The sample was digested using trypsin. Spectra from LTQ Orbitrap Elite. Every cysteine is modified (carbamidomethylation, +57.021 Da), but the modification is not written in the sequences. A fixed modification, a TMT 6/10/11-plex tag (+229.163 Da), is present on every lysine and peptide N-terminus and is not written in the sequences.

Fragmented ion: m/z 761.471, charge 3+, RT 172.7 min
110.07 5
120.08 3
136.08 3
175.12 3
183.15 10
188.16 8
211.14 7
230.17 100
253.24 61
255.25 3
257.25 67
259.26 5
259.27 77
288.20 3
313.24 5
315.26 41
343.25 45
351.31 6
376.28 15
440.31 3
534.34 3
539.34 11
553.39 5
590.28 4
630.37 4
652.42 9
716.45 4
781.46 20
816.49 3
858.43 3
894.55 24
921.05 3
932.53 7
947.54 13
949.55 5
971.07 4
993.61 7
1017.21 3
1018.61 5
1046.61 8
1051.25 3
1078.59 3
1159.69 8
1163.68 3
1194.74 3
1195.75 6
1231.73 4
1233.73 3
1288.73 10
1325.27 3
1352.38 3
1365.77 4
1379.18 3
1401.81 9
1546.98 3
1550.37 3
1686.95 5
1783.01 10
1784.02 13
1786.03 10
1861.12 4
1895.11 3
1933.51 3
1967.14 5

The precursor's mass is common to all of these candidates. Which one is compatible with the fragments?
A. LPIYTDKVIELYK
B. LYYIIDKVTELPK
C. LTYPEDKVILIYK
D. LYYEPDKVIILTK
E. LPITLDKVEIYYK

Option A: LPIYTDKVIELYK. Totals of matched b and y ions: 11 for A, 3 for B, 4 for C, 2 for D and 5 for E.

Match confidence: very strong, 99%
Matched peaks: 136.08 -> immonium Y, 230.17 -> intact tag, 315.26 -> a1, 343.25 -> b1, 376.28 -> y1, 440.31 -> b2, 539.34 -> y2, 553.39 -> b3, 590.28 -> int. PIYTD, 652.42 -> y3, 716.45 -> b4, 781.46 -> y4, 894.55 -> y5, 932.53 -> b6, 947.54 -> int. PIYTDK, 993.61 -> y6